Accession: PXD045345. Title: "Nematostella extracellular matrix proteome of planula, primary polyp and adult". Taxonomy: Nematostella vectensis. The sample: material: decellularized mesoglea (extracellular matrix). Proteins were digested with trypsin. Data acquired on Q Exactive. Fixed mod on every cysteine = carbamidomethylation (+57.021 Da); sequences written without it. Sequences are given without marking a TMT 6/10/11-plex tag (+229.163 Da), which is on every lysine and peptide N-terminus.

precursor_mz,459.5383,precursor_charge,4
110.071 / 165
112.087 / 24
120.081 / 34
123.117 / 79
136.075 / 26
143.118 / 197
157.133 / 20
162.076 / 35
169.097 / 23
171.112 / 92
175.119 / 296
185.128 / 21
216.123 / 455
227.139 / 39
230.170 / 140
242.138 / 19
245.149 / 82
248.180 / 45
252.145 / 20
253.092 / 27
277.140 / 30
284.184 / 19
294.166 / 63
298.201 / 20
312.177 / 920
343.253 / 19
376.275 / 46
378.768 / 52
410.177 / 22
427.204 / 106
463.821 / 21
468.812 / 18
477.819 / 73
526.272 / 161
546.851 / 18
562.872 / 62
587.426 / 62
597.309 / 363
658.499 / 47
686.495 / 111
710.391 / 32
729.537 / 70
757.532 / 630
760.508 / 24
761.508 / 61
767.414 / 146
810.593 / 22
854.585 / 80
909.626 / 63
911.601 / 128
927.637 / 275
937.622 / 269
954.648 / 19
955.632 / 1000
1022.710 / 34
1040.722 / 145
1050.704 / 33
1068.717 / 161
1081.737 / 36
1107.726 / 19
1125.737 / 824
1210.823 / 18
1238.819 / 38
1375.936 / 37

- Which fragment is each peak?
  y1 175.119 | y2 312.177 | y3 427.204 | y4 526.272 | y5 597.309 | y6 710.391 | y7 767.414 | b1 587.426 | b2 686.495 | b3 757.532 | b4 854.585 | b5 955.632 | b6 1068.717 | b7 1125.737 | b8 1238.819 | y2-18 294.166 | y3-17 410.177 | b5-18 937.622 | b6-18 1050.704 | b7-18 1107.726 | a2 658.499 | a3 729.537 | a5 927.637 | a6 1040.722 | a8 1210.823 | internal-VA-28 143.118 | internal-IA-28 157.133 | internal-AP 169.097 | internal-VA 171.112 | internal-IA 185.128 | internal-DH 253.092 | imm H 110.071 | imm R-17 112.087 | cleaved tag 230.170

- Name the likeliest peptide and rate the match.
    KVAPTIGIAVDHR - 99%

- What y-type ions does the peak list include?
  y1, y2, y3, y4, y5, y6 and y7.

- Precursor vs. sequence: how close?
  The calculated m/z comes out at 459.5371, for an error of +2.5 ppm.

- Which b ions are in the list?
  b1, b2, b3, b4, b5, b6, b7 and b8.

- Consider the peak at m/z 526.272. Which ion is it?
  At m/z 526.272 the ion is y4, which denotes the last 4 residues (VDHR), charge 1+.